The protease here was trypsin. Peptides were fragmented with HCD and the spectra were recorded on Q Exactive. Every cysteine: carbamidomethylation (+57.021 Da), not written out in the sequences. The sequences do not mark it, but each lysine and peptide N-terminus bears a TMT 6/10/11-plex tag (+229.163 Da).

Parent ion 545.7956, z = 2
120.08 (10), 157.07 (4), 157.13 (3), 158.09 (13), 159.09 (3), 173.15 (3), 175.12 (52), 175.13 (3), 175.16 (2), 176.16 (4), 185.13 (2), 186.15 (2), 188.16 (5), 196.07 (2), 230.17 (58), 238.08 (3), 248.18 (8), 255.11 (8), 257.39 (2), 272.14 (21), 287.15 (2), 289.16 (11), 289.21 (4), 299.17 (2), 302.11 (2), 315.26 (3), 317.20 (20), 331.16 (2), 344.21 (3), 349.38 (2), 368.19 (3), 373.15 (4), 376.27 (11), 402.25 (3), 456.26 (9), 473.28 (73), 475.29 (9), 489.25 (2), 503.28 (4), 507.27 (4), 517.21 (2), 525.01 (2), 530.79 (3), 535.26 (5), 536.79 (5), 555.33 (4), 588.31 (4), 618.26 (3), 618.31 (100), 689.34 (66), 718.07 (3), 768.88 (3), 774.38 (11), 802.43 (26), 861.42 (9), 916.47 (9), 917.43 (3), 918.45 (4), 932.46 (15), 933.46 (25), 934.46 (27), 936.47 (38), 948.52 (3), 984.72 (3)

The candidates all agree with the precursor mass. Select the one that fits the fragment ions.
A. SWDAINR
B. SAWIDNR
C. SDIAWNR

A; SWDAINR. b and y ion matches: 12 for A, 6 for B and 6 for C.

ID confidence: 99%
Matched peaks: AI-CO internal = 157.13, y1-NH3 = 158.09, immonium W = 159.09, y1 = 175.12, AI internal = 185.13, intact tag = 230.17, y2-NH3 = 272.14, y2 = 289.16, a1 = 289.21, AIN internal = 299.17, WD internal = 302.11, b1 = 317.20, WDA internal = 373.15, y3 = 402.25, y4-NH3 = 456.26, y4 = 473.28, a2 = 475.29, b2 = 503.28, prec-H2O^2 = 536.79, y5 = 588.31, b3 = 618.31, b4 = 689.34, y6 = 774.38, b5 = 802.43, b6 = 916.47